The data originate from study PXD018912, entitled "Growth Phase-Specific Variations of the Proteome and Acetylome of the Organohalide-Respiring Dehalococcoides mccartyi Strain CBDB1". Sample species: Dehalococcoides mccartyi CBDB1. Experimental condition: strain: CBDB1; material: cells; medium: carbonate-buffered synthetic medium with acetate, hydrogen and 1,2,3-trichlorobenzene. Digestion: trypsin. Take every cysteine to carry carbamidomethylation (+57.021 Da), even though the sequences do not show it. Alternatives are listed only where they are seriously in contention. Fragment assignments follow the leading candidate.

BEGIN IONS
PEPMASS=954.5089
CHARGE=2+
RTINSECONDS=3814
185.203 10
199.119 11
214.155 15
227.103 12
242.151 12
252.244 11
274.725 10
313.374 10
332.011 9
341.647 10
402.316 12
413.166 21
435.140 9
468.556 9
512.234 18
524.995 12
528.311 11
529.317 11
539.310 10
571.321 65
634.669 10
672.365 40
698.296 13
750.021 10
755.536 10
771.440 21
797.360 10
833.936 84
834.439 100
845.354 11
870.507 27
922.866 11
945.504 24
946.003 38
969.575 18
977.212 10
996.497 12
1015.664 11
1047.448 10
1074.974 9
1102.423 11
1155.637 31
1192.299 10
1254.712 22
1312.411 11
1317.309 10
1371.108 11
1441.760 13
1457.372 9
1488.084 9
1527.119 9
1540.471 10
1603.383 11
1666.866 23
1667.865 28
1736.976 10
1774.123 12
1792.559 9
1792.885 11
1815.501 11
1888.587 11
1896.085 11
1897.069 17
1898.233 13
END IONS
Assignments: 214.155 [a2], 242.151 [b2], 413.166 [PEGE internal], 512.234 [PEGEV internal], 571.321 [y5], 672.365 [y6], 771.440 [y7], 833.936 [y16^2], 834.439 [y16^2 13C], 870.507 [y8], 945.504 [parent-H2O^2], 946.003 [parent-NH3^2], 969.575 [y9], 1155.637 [y11], 1254.712 [y12], 1666.866 [y16], 1667.865 [y16 13C]
Candidate: QLPEGEVGEVVVTPVNNK
Estimated probability: 0.85
Modified residues: none
Formula: C83H138N22O29
Calculated mass: 1907.0000 Da
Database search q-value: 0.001
Protein: Acyl-CoA synthetase (AMP-forming) / AMP-acid ligase (cbdbA894, A0A916KMG7)
Organism: Dehalococcoides mccartyi
Observed mass: 1907.003 Da
Order not shown by the fragments: Q1-L2, P3-E6, G8-E9, P14-K18